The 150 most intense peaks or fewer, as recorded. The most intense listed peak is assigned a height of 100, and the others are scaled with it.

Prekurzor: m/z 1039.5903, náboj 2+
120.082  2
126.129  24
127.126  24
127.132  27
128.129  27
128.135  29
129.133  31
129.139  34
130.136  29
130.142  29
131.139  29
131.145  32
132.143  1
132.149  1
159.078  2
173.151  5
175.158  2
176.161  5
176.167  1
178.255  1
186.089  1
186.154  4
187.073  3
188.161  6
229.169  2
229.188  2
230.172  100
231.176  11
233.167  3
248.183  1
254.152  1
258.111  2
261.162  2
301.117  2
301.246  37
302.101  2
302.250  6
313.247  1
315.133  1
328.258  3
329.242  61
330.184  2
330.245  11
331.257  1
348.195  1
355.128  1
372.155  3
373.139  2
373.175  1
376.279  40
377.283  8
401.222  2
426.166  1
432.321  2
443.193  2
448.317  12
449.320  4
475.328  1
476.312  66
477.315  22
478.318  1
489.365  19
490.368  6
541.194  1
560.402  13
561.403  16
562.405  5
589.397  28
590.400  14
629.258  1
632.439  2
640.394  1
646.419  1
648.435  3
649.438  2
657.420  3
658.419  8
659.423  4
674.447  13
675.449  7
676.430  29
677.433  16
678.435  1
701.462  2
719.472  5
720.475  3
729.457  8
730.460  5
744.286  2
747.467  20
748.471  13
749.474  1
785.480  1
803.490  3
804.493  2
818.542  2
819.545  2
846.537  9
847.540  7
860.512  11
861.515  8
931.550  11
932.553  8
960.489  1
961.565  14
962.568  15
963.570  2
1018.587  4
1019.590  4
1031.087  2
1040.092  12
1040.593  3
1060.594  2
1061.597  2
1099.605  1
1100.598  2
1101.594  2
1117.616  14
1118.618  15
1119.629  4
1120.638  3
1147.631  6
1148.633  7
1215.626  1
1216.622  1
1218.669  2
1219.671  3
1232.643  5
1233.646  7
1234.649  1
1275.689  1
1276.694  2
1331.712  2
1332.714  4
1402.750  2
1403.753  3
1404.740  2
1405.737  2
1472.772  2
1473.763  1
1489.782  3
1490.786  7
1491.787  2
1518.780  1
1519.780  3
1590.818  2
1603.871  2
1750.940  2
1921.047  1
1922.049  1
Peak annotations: y1 (376.279), y2 (489.365), y3 (560.402), y4 (674.447), y5 (803.490), y6 (860.512), y7 (931.550), y8 (1060.594), y9 (1117.616), y10 (1232.643), y11 (1331.712), y12 (1402.750), y13 (1489.782), b1 (329.242), b2 (476.312), b3 (589.397), b4 (676.430), b5 (747.467), b6 (846.537), b7 (961.565), b8 (1018.587), b9 (1147.631), b10 (1218.669), b11 (1275.689), b13 (1518.780), y4-NH3 (657.420), y5-H2O (785.480), y9-H2O (1099.605), y9-NH3 (1100.598), y10-NH3 (1215.626), b4-H2O (658.419), b5-H2O (729.457), a1 (301.246), a2 (448.317), a3 (561.403), a4 (648.435), a5 (719.472), a6 (818.542), a9 (1119.629), a13 (1490.786), parent-NH3^2 (1031.087), internal SA (159.078), internal NA (186.089), internal GE (187.073), internal FI-CO (233.167), internal GEA (258.111), internal FI (261.162), internal GEN (301.117), internal DGE (302.101), internal ENA (315.133), internal FIS-H2O (330.184), internal FIS (348.195), internal AGEN (372.155), internal DGEA (373.139), internal SAVD (373.175), imm(F) (120.082), tag ion (230.172), reporter (126.129), reporter (127.126), reporter (127.132), reporter (128.129), reporter (128.135), reporter (129.133), reporter (129.139), reporter (130.136), reporter (130.142), reporter (131.139), reporter (131.145), reporter+i (132.143), reporter+i (132.149), tag ion+i (231.176), a1+i (302.250), b1+i (330.245), y1+i (377.283), a2+i (449.320), b2+i (477.315), b2+2i (478.318), y2+i (490.368), a3+i (562.405), b3+i (590.400), a4+i (649.438), b4-H2O+i (659.423), y4+i (675.449), b4+i (677.433), b4+2i (678.435), a5+i (720.475), b5-H2O+i (730.460), b5+i (748.471), b5+2i (749.474), y5+i (804.493), a6+i (819.545), b6+i (847.540), y6+i (861.515), y7+i (932.553), b7+i (962.568), b7+2i (963.570), b8+i (1019.590), y8+i (1061.597), y9-NH3+i (1101.594), y9+i (1118.618), a9+i (1120.638), b9+i (1148.633), y10-NH3+i (1216.622), y10+i (1233.646), y10+2i (1234.649), y11+i (1332.714), y12+i (1403.753), a13+i (1491.787)
Best hit: (+229.16)-VFISAVDGEAGENALK(+229.16) - very strong, 99%
Modified residues: a TMT 6/10/11-plex tag on the N-terminus and a TMT 6/10/11-plex tag on K16
Mass error: +9.6 ppm
Share of listed intensity explained: 93%
Cleavages seen: 15 of 15
Protein: Polyribonucleotide nucleotidyltransferase (pnp, B8FR00)
Neutral mass: 2077.166 Da
Order not fixed by the main ion series: none

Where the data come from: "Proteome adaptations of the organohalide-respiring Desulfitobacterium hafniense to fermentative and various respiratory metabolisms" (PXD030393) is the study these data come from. The sample material stems from Desulfitobacterium hafniense DCB-2. Recorded for this sample: strain: DCB-2; material: cells; extract: OFF-Gel peptide fraction; fraction: 01. The digestion used trypsin. Instrument: Orbitrap Fusion Lumos, HCD.